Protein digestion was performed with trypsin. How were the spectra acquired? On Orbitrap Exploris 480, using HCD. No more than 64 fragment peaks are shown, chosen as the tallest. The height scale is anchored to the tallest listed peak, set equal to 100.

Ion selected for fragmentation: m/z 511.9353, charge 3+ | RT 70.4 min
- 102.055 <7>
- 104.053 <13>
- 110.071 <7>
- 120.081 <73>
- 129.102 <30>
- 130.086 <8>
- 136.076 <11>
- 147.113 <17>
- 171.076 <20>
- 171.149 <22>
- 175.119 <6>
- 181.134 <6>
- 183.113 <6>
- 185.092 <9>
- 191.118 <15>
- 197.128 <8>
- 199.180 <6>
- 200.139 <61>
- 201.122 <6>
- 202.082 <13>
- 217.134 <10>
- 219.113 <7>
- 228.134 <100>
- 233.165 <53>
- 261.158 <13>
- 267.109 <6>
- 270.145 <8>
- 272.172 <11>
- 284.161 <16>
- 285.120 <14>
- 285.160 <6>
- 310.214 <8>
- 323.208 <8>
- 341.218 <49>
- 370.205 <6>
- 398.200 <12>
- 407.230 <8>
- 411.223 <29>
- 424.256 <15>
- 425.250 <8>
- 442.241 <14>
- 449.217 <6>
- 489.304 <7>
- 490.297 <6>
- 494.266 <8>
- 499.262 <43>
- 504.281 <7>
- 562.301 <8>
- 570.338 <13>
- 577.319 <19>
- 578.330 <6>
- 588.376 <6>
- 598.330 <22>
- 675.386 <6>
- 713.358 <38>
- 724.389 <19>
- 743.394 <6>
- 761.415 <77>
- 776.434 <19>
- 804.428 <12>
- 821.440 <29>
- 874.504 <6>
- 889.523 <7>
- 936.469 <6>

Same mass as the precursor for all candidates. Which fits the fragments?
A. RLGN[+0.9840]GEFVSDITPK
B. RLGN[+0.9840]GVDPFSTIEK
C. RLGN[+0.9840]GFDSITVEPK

Candidate B.

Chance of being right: 95%
Interpreted peaks: 147.113: y1, 577.319: y5, 724.389: y6, 821.440: y7, 411.223: y7++, 936.469: y8, 442.241: b4, 499.262: b5, 598.330: b6, 713.358: b7, 129.102: y1-H2O, 130.086: y1-NH3, 570.338: a6, 102.055: Imm-E, 120.081: Imm-F